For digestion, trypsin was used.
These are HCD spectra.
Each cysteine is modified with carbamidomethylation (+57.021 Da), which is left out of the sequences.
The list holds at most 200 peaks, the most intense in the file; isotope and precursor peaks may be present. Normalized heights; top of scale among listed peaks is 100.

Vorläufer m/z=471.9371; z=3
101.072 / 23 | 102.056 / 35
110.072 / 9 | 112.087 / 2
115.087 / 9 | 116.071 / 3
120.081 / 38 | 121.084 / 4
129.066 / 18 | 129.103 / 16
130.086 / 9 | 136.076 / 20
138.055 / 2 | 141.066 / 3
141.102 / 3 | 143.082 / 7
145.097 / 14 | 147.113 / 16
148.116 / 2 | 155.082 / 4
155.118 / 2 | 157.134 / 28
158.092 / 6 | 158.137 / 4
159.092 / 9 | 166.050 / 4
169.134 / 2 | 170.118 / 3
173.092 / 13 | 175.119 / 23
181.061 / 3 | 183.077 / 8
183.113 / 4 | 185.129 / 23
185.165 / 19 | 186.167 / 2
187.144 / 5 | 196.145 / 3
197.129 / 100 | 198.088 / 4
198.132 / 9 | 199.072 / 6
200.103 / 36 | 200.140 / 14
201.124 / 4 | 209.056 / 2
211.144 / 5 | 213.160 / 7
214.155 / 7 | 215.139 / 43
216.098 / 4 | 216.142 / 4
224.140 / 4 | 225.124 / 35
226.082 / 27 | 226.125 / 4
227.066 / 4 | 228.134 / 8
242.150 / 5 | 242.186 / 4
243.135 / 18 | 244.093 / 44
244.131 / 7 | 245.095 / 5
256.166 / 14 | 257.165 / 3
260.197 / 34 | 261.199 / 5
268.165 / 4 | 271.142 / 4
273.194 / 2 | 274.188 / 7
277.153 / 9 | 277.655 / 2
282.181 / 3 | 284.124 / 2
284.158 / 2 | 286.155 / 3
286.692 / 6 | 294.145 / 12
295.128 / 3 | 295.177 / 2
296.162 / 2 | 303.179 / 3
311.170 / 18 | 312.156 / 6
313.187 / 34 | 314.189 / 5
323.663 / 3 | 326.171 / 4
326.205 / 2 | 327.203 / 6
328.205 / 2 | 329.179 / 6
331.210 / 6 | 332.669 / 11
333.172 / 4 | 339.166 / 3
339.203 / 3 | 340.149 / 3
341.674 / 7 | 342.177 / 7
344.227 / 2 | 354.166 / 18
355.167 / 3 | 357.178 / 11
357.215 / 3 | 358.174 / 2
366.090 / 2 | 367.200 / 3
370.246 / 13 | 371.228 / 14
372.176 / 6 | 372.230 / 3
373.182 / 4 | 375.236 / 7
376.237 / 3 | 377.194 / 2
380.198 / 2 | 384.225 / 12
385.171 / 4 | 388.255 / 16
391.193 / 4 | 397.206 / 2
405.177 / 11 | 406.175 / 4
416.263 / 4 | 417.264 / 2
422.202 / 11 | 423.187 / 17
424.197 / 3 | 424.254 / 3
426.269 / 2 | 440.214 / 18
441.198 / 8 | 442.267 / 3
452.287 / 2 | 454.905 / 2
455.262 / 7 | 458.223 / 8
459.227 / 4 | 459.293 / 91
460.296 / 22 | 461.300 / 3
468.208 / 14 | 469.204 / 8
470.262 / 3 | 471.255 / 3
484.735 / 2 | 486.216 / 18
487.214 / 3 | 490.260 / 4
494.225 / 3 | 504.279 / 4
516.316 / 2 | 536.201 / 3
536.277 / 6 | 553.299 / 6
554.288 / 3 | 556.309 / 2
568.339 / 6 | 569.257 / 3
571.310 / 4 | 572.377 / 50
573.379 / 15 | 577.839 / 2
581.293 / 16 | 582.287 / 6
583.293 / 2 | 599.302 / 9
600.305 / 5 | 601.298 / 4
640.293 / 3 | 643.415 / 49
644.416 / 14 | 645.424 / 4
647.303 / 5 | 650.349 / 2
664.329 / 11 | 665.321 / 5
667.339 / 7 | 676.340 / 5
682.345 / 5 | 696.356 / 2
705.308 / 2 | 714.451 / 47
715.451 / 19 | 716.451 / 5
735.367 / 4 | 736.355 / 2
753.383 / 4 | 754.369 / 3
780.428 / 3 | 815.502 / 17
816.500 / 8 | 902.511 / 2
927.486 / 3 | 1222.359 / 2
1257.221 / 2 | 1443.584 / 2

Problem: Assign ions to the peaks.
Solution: 147.113 [y1 +K], 260.197 [y2 +L], 388.255 [y3 +Q], 459.293 [y4 +A], 572.377 [y5 +I], 286.692 [y5(2+)], 643.415 [y6 +A], 714.451 [y7 +A], 815.502 [y8 +T], 243.135 [b2 +EI], 372.176 [b3 +E], 486.216 [b4 +N], 599.302 [b5 +I], 129.103 [y1-H2O], 130.086 [y1-NH3], 242.186 [y2-H2O], 370.246 [y3-H2O], 371.228 [y3-NH3], 442.267 [y4-NH3], 225.124 [b2-H2O], 354.166 [b3-H2O], 468.208 [b4-H2O], 581.293 [b5-H2O], 682.345 [b6-H2O], 753.383 [b7-H2O], 754.369 [b7-NH3], 102.056 [a1], 215.139 [a2], 458.223 [a4], 571.310 [a5], 244.131 [int. TAA], 256.166 [int. AAI], 313.187 [int. IAQ], 327.203 [int. AAIA], 339.166 [int. IEN-H2O], 357.178 [int. IEN], 357.215 [int. ITAA], 384.225 [int. AIAQ], 426.269 [int. IAQL], 470.262 [int. IENI], 101.072 [immonium Q], 148.116 [y1+i], 216.142 [a2+i], 226.125 [b2-H2O+i], 261.199 [y2+i], 314.189 [int. IAQ+i], 328.205 [int. AAIA+i], 355.167 [b3-H2O+i], 372.230 [y3-NH3+i], 459.227 [a4+i], 460.296 [y4+i], 461.300 [y4+2i], 573.379 [y5+i], 600.305 [b5+i], 644.416 [y6+i], 645.424 [y6+2i], 715.451 [y7+i], 716.451 [y7+2i], 816.500 [y8+i]

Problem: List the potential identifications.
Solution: EIENITAAIAQLK, probability 0.99

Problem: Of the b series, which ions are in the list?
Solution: b2, b3, b4 and b5.

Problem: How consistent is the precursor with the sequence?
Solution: Calculation gives m/z 471.9364, hence an error of +1.4 ppm.

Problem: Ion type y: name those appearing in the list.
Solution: y1, y2, y3, y4, y5, y6, y7 and y8.